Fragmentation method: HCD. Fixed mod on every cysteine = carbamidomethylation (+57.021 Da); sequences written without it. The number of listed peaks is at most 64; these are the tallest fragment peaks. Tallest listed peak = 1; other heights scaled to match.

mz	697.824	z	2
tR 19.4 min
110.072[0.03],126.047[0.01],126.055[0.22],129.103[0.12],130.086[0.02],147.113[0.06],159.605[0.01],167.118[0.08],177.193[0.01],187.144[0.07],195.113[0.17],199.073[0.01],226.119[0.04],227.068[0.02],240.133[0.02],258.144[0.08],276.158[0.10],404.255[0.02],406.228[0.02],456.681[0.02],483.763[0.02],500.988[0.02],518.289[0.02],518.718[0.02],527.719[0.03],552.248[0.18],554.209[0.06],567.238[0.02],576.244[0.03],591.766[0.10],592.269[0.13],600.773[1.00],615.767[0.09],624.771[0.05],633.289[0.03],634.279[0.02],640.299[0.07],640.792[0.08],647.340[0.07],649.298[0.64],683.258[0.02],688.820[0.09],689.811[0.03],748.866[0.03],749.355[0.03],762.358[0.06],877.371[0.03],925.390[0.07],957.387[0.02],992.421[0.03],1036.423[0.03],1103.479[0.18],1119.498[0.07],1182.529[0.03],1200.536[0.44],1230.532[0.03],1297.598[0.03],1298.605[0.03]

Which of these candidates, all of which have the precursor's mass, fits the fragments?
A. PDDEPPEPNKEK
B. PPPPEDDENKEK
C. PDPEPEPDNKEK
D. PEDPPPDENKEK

B, sequence PPPPEDDENKEK. Compare the matched b and y ions: 10 for A, 17 for B, 9 for C and 12 for D.

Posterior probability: 99%
Fragment assignments:
- 147.113: y1 +K
- 276.158: y2 +E
- 404.255: y3 +K
- 518.289: y4 +N
- 647.340: y5 +E
- 762.358: y6 +D
- 1103.479: y9 +PED
- 552.248: y9++
- 1200.536: y10 +P
- 600.773: y10++
- 1297.598: y11 +P
- 649.298: y11++
- 195.113: b2 +PP
- 633.289: b6
- 877.371: b8 +DE
- 1119.498: b10 +NK
- 624.771: b11++ +E
- 129.103: y1-H2O
- 130.086: y1-NH3
- 258.144: y2-H2O
- 1182.529: y10-H2O
- 591.766: y10-H2O++
- 592.269: y10-NH3++
- 640.299: y11-H2O++
- 640.792: y11-NH3++
- 1230.532: b11-H2O
- 615.767: b11-H2O++
- 167.118: a2
- 688.820: prec-H2O++
- 554.209: PPEDD internal
- 1298.605: y11 isotope